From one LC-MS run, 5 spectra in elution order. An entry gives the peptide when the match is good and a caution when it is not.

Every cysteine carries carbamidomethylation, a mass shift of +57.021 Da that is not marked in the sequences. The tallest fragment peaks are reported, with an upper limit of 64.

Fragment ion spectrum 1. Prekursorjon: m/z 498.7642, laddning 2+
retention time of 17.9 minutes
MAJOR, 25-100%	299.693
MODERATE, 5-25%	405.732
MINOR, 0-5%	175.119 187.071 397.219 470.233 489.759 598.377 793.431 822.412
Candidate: GEPDPRGLR
Assignment confidence: 0.90
Mods: none
Fragment ions:
y1 175.119
b2 187.071
y5^2 299.693
y7-NH3^2 397.219
y7^2 405.732
p-H2O^2 489.759
y5 598.377
y7-NH3 793.431
b8 822.412

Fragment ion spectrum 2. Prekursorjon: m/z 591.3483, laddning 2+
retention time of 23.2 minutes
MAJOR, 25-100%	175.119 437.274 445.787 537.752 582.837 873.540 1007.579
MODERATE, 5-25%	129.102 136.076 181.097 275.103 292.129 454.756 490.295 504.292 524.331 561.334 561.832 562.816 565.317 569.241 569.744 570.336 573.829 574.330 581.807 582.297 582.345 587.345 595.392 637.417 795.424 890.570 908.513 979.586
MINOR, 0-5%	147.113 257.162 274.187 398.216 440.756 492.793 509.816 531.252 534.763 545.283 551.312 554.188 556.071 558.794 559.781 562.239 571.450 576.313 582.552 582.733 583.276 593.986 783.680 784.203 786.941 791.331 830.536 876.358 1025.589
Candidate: YQPRIHLVR
Assignment confidence: 0.99
Mods: none
Fragment ions:
immonium Y 136.076
y1 175.119
y2-NH3 257.162
y2 274.187
b2-NH3 275.103
b2 292.129
b6^2 398.216
y7-NH3^2 437.274
y7^2 445.787
b7^2 454.756
b8^2 504.292
y8^2 509.816
y4 524.331
b4 545.283
p-H2O^2 582.345
p-NH3^2 582.837
y5 637.417
b6 795.424
y7-NH3 873.540
y7 890.570
b7 908.513
a8 979.586
b8 1007.579

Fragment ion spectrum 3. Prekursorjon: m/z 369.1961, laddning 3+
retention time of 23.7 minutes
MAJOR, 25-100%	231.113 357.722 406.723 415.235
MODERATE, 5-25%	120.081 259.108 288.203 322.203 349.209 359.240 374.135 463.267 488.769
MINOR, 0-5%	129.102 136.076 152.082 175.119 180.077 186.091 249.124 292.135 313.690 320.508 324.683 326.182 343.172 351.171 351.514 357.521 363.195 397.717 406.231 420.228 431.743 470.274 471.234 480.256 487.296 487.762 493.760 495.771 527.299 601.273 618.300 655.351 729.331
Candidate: EFDARQAIR
Assignment confidence: 0.99
Mods: none
Fragment ions:
immonium F 120.081
y1 175.119
a2 249.124
b2-H2O 259.108
y2 288.203
y5-NH3^2 313.690
y5^2 322.203
y8^3 326.182
int(DAR) 343.172
y6-NH3^2 349.209
y6^2 357.722
y3 359.240
p-H2O^3 363.195
b3-H2O 374.135
y7-H2O^2 406.231
y7-NH3^2 406.723
y7^2 415.235
y4-NH3 470.274
int(DARQ) 471.234
y8-NH3^2 480.256
y4 487.296
y8^2 488.769
b5-H2O 601.273
b6-H2O 729.331

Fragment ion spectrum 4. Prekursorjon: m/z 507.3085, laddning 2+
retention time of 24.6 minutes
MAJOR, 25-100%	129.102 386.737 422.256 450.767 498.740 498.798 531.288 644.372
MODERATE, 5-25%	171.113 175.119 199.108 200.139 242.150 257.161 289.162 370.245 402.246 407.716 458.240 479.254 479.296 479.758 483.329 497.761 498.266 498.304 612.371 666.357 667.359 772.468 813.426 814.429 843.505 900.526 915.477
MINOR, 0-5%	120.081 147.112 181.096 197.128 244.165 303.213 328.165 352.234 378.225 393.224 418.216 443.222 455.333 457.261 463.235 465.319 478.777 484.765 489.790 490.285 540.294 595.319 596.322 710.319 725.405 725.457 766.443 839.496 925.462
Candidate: LGAKLEINR
Assignment confidence: 0.99
Mods: none
Fragment ions:
b2 171.113
y1 175.119
int(AK) 200.139
b3 242.150
int(GAK) 257.161
y2 289.162
b4-H2O 352.234
b4 370.245
y6-NH3^2 378.225
y6^2 386.737
y3 402.246
y7^2 422.256
y8^2 450.767
a5 455.333
b5-H2O 465.319
b5 483.329
p-H2O^2 498.304
p-NH3^2 498.798
y4 531.288
b6 612.371
y5 644.372
b7 725.457
y6 772.468
b8 839.496
y7 843.505
y8 900.526

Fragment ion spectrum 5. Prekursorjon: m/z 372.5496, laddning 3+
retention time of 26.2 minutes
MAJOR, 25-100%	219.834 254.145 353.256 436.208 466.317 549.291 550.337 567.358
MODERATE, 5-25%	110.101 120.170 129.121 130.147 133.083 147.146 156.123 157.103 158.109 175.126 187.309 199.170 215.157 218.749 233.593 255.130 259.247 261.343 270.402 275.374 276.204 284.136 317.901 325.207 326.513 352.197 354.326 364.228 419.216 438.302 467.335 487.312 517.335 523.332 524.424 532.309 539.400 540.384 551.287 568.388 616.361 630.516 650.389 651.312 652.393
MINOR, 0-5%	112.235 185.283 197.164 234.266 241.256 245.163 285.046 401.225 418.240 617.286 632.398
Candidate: PRVLTLCTR
Assignment confidence: 0.75
Fragment ions:
b4 466.317
y4 549.291
b5-NH3 550.337
b5 567.358

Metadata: Recorded for this sample: run type: standard. The method of fragmentation was HCD. Origin: chemical peptide synthesis.